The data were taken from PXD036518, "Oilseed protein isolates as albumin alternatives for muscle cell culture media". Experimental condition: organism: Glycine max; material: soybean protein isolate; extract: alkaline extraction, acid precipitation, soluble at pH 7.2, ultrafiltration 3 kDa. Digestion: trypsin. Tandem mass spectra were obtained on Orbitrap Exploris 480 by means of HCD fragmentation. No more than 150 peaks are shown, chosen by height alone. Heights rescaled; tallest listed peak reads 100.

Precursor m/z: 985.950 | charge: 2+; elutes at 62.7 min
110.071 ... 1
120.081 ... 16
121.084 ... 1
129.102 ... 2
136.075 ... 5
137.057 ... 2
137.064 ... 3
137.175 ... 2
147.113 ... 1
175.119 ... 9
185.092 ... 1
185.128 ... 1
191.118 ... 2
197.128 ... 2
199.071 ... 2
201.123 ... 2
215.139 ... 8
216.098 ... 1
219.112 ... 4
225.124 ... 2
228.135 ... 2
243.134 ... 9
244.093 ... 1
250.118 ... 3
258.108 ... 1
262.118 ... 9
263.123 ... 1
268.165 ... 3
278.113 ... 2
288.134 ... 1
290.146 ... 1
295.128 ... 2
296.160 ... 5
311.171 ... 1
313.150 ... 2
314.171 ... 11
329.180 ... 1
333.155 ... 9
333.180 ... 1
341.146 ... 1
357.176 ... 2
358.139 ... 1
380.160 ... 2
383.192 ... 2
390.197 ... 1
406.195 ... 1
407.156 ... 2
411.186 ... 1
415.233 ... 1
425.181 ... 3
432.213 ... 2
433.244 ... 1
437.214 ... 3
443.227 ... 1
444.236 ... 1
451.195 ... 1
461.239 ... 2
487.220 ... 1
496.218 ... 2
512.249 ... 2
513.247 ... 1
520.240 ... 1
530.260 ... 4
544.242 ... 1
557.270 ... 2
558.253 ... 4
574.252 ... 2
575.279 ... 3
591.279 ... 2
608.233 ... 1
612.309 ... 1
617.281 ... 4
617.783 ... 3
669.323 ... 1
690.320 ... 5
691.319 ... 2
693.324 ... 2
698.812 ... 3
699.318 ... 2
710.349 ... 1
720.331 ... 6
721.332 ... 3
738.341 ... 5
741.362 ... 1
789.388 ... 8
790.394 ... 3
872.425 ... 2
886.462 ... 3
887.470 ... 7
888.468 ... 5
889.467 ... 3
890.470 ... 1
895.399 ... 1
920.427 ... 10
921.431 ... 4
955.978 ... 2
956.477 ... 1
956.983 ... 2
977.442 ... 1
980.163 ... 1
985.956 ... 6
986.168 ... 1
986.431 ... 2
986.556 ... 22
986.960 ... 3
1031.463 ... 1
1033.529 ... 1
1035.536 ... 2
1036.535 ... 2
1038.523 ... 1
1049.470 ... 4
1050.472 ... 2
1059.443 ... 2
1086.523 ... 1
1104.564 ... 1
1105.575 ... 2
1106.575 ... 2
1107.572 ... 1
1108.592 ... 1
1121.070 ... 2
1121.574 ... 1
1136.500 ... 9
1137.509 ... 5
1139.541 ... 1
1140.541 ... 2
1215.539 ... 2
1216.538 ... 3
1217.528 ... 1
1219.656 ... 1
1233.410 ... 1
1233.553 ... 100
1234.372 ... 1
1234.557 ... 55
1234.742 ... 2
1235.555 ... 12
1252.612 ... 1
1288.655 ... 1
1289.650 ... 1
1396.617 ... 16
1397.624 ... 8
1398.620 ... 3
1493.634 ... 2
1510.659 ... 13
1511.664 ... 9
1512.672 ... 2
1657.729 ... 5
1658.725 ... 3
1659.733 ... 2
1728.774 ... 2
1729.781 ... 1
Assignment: ELAFNYPSEMVN(-17.03)GVFDR
Chance of being right: 0.70
Next best: something unlisted, probability 0.30
Identified fragments: Imm-F = 120.081 | Imm-F isotope = 121.084 | Imm-Y = 136.075 | y1 = 175.119 | int PS = 185.092 | int LA = 185.128 | int AF-28 = 191.118 | a2 = 215.139 | int AF = 219.112 | b2-18 = 225.124 | b2 = 243.134 | int NY-28 = 250.118 | int FN = 262.118 | int FN isotope = 263.123 | int NY = 278.113 | y2 = 290.146 | b3-18 = 296.160 | b3 = 314.171 | int AFN = 333.155 | int FNY = 425.181 | a4 = 433.244 | y3 = 437.214 | b4-18 = 443.227 | b4 = 461.239 | int AFNY = 496.218 | int PSEMV = 544.242 | b5-18 = 557.270 | b5-17 = 558.253 | b5 = 575.279 | y11^2+ = 617.281 | y11^2+ isotope = 617.783 | y6 = 690.320 | y6 isotope = 691.319 | y12^2+ = 698.812 | y12^2+ isotope = 699.318 | a6 = 710.349 | b6-18 = 720.331 | b6-18 isotope = 721.332 | b6 = 738.341 | y7 = 789.388 | y7 isotope = 790.394 | y8 = 920.427 | y8 isotope = 921.431 | prec-17^2+ = 977.442 | prec^2+ = 985.956 | y9-18 = 1031.463 | y9 = 1049.470 | y9 isotope = 1050.472 | y10 = 1136.500 | y10 isotope = 1137.509 | y11-18 = 1215.539 | y11-17 = 1216.538 | y11 = 1233.553 | y11 isotope = 1234.557 | y11 2nd isotope = 1235.555 | y12 = 1396.617 | y12 isotope = 1397.624 | y12 2nd isotope = 1398.620 | y13-17 = 1493.634 | y13 = 1510.659 | y13 isotope = 1511.664 | y13 2nd isotope = 1512.672 | y14 = 1657.729 | y14 isotope = 1658.725 | y14 2nd isotope = 1659.733 | y15 = 1728.774 | y15 isotope = 1729.781